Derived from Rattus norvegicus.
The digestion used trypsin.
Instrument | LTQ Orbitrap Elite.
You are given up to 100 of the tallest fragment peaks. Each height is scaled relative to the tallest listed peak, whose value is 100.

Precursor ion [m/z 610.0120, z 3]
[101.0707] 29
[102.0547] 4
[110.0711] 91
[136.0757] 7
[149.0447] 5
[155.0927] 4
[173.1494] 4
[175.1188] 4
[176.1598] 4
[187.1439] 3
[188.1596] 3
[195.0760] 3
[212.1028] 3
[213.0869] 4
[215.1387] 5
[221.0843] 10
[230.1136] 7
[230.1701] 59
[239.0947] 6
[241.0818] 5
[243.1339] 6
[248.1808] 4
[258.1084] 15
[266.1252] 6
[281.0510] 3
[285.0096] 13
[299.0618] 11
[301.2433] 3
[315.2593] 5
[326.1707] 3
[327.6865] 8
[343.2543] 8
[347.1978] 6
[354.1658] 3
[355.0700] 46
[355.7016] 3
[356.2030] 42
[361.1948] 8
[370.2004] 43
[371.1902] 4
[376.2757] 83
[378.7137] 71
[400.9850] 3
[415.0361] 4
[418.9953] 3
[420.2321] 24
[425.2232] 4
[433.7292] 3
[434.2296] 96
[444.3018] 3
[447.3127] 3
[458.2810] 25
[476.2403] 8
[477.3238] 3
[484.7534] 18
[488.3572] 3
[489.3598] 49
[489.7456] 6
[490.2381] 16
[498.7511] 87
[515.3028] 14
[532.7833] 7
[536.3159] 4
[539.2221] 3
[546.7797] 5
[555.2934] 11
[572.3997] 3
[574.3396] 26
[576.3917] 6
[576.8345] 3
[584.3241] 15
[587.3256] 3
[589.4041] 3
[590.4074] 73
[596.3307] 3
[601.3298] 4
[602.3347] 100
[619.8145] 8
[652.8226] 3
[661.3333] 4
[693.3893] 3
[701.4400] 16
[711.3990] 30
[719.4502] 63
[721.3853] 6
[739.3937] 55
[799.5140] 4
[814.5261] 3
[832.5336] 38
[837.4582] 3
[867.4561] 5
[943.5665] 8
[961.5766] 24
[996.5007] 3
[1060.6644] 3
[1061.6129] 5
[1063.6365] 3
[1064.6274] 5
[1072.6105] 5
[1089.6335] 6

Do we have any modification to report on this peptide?
Yes, specifically a TMT 6/10/11-plex tag on the N-terminus and a TMT 6/10/11-plex tag on K12.

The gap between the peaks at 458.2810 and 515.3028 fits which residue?
Peak-to-peak difference 57.0218; matches glycine (G), residue mass 57.0215.

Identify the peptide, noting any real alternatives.
[+229.1629]-LDGSHQELETLK[+229.1629] [near certain]

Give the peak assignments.
b4 602.3347, b6²⁺ 434.2296, imm(H) 110.0711, b7²⁺ 498.7511, y1 376.2757, y3 590.4074, y4 719.4502, whole tag 230.1701, b5 739.3937, y2 489.3598, b5²⁺ 370.2004, y5 832.5336, a5 711.3990, imm(Q) 101.0707, a4 574.3396, b2 458.2810, y6 961.5766, b7-NH3²⁺ 490.2381, y4-H2O 701.4400, internal QE 258.1084, b4-H2O 584.3241, b3 515.3028, b8²⁺ 555.2934, b9²⁺ 619.8145, b1 343.2543, b5-H2O²⁺ 361.1948, y6-H2O 943.5665, internal QE-CO 230.1136, b5-H2O 721.3853, y7 1089.6335, b7-H2O²⁺ 489.7456, internal HQ 266.1252, internal EL 243.1339, a1 315.2593, y7-NH3 1072.6105, internal TL 215.1387, b6 867.4561, b8-NH3²⁺ 546.7797, imm(E) 102.0547, b10-H2O²⁺ 661.3333, internal QEL 371.1902, b6-H2O²⁺ 425.2232, y7-H2O²⁺ 536.3159, y3-H2O 572.3997, b7 996.5007, y5-H2O 814.5261, internal TL-CO 187.1439

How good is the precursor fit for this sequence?
From the calculated m/z, 610.0121, an error of -0.1 ppm follows.

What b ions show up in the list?
b1, b2, b3, b4, b5, b6, b7, b8 and b9.